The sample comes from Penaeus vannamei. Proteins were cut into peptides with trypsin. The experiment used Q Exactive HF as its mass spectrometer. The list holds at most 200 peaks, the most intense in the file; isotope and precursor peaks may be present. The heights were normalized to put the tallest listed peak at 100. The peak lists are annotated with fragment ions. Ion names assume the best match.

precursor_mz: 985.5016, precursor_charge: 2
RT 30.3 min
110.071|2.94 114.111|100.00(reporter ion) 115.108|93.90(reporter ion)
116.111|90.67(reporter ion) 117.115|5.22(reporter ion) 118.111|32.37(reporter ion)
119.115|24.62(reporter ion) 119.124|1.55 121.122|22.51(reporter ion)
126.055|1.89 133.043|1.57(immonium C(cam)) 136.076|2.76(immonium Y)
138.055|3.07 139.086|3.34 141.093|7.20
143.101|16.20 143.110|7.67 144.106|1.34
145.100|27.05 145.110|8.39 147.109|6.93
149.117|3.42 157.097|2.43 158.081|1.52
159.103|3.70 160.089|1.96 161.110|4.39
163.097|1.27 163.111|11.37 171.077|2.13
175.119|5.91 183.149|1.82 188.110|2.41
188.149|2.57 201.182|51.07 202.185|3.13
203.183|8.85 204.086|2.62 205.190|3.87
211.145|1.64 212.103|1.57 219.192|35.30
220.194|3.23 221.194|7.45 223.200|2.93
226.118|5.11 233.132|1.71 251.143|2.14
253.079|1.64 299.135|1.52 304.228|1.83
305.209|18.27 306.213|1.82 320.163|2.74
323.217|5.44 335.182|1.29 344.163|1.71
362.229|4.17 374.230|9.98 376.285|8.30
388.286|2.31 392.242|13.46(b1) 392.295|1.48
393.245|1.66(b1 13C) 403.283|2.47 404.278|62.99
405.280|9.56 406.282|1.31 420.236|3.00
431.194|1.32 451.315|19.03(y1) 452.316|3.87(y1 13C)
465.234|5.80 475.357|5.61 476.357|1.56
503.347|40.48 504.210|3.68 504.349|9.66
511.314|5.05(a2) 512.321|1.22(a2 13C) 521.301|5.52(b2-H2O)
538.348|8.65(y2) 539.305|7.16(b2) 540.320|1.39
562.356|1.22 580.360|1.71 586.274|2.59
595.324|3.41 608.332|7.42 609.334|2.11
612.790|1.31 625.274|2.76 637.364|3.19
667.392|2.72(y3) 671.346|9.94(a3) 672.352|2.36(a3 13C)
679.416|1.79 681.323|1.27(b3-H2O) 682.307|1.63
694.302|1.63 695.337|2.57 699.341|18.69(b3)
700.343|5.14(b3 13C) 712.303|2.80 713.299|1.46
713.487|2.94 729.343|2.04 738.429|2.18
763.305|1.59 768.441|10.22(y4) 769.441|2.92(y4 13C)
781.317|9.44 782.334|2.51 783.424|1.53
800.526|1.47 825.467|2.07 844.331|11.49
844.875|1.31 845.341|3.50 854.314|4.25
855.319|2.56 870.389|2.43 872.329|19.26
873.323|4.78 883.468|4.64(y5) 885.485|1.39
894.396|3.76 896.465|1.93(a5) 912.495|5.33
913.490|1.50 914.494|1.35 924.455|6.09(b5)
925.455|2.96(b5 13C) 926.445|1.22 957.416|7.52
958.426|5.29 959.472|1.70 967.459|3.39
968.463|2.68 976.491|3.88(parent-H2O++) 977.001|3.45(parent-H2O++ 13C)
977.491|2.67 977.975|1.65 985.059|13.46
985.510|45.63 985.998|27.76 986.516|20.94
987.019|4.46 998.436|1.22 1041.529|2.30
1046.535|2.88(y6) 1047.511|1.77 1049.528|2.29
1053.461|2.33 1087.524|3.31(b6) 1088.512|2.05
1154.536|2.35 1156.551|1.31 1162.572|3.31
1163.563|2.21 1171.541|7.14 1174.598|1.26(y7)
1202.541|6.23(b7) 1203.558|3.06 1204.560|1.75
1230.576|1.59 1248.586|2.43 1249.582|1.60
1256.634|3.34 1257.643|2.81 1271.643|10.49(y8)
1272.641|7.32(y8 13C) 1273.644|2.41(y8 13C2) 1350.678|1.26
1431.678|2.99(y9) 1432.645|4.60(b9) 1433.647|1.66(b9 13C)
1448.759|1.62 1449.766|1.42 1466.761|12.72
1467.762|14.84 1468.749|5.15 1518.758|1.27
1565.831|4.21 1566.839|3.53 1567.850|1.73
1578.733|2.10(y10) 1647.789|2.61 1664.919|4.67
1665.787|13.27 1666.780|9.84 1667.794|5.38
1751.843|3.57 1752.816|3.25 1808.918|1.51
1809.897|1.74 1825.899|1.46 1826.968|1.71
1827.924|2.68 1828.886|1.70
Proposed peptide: (itraq8)-SFC(cam)PQYDTESK(itraq8) [0.90]
Calculated mass: 1968.9713 Da; Error: +8.8 ppm; Protein match: Carboxylic ester hydrolase (C7M84_012034, A0A3R7PFA7); Protein positions: 167-177; Protein's organism: Penaeus vannamei